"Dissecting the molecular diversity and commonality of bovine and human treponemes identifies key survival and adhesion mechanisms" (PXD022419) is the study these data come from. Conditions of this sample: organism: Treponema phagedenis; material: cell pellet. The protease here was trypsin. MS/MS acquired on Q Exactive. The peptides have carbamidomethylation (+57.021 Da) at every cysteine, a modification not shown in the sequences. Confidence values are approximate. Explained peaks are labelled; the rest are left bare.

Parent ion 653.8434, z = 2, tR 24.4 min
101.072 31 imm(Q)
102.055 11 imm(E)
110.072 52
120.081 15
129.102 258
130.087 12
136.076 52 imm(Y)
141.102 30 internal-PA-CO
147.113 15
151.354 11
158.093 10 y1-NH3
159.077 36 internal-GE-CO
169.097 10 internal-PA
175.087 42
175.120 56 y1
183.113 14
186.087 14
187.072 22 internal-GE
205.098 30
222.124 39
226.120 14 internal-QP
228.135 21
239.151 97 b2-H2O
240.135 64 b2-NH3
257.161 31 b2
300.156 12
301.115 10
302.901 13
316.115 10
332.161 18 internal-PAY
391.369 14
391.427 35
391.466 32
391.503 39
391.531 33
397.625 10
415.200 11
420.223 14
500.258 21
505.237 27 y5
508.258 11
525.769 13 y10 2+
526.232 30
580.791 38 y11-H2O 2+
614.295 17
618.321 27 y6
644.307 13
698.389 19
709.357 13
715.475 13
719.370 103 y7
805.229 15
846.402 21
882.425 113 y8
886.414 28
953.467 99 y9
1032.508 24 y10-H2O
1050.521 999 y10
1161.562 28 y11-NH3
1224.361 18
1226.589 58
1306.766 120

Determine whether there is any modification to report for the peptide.
Nope.

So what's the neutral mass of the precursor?
Mass (neutral) 1305.672 Da, computed as (m/z − 1.00728) × 2.

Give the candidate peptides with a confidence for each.
KQPAYTLSGGER
Confidence in the match: confident, 99%
Also possible: none found